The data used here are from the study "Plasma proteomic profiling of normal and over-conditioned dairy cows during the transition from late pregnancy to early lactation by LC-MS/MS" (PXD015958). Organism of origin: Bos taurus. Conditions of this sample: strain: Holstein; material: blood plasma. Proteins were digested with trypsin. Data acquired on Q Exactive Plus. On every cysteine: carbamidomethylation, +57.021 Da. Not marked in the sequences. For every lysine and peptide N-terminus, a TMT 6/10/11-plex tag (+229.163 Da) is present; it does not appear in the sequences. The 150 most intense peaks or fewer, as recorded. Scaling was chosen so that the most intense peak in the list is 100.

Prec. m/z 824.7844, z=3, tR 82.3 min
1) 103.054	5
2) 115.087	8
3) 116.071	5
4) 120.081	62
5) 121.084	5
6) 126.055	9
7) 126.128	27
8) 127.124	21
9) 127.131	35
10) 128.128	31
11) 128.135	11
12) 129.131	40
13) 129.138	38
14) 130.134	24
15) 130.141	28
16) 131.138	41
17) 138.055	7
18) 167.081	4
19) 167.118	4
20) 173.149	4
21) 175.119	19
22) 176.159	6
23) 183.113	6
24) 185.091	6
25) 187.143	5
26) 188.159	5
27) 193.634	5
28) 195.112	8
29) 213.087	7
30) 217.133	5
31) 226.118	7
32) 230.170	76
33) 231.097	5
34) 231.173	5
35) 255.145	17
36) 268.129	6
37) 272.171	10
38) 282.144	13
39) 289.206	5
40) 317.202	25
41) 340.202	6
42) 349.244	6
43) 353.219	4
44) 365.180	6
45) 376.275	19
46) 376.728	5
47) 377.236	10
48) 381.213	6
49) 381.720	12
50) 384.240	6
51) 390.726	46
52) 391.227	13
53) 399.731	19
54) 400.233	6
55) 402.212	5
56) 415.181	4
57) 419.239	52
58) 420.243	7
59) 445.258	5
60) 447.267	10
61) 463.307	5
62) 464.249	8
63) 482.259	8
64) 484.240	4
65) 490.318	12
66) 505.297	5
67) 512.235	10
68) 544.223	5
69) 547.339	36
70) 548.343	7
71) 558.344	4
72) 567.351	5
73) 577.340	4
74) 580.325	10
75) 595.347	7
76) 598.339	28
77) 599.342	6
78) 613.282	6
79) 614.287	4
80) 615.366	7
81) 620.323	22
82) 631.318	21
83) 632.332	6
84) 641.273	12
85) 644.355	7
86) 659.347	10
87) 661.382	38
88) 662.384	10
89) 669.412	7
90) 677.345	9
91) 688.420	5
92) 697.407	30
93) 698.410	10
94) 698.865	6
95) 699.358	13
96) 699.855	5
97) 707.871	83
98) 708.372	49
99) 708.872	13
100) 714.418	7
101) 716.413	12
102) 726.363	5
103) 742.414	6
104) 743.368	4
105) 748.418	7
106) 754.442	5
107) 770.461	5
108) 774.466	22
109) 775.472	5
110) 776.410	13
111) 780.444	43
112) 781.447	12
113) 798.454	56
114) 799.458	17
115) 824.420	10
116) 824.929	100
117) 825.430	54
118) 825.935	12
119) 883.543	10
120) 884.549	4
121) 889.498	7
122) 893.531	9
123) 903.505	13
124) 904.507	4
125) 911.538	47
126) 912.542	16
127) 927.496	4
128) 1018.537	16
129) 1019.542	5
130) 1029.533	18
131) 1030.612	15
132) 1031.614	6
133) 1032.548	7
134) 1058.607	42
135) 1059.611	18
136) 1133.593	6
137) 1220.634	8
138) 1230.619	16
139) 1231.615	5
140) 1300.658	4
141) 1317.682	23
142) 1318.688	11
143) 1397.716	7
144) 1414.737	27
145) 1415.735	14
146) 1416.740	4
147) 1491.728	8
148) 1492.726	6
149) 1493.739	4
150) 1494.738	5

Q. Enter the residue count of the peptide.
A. Residues: 19.

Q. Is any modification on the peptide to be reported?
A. None to report.

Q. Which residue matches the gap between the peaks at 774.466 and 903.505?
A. They sit 129.039 apart, and that matches glutamate (E) (residue mass 129.043).

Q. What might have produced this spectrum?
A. SPPSVTLFPPSTEELNGNK (confidence 99%)

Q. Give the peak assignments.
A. 120.081 = Imm-F; 121.084 = Imm-F 13C; 126.128 = reporter; 127.124 = reporter; 127.131 = reporter; 128.128 = reporter; 128.135 = reporter; 129.131 = reporter; 129.138 = reporter; 130.134 = reporter; 130.141 = reporter; 131.138 = reporter; 167.081 = internal-PS-H2O; 167.118 = internal-PP-CO; 185.091 = internal-PS; 195.112 = internal-PP; 213.087 = internal-TE-H2O; 230.170 = intact tag; 231.097 = internal-TE; 231.173 = intact tag 13C; 282.144 = internal-PPS; 289.206 = a1; 317.202 = b1; 376.275 = y1; 381.213 = internal-PPSV; 415.181 = internal-PSTE; 482.259 = internal-PPSVT; 490.318 = y2; 512.235 = internal-PPSTE; 544.223 = internal-PSTEE; 547.339 = y3; 548.343 = y3 13C; 580.325 = b4-H2O; 595.347 = internal-PPSVTL; 598.339 = b4; 599.342 = b4 13C; 641.273 = internal-PPSTEE; 644.355 = y4-NH3; 659.347 = y10²⁺; 661.382 = y4; 662.384 = y4 13C; 669.412 = a5; 697.407 = b5; 698.410 = b5 13C; 698.865 = y11-H2O²⁺; 699.358 = y11-NH3²⁺; 699.855 = y11-NH3²⁺ 13C; 707.871 = y11²⁺; 708.372 = y11²⁺ 13C; 708.872 = y11²⁺ 13C2; 770.461 = a6; 774.466 = y5; 775.472 = y5 13C; 780.444 = b6-H2O; 781.447 = b6-H2O 13C; 798.454 = b6; 799.458 = b6 13C; 883.543 = a7; 884.549 = a7 13C; 893.531 = b7-H2O; 903.505 = y6; 904.507 = y6 13C; 911.538 = b7; 912.542 = b7 13C; 1030.612 = a8; 1031.614 = a8 13C; 1032.548 = y7; 1058.607 = b8; 1059.611 = b8 13C; 1133.593 = y8; 1220.634 = y9; 1300.658 = y10-NH3; 1317.682 = y10; 1318.688 = y10 13C; 1397.716 = y11-NH3; 1414.737 = y11; 1415.735 = y11 13C; 1416.740 = y11 13C2

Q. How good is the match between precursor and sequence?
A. The calculated value is m/z 824.7844, and the resulting error is 0.0 ppm.

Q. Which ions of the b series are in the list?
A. b1, b4, b5, b6, b7 and b8.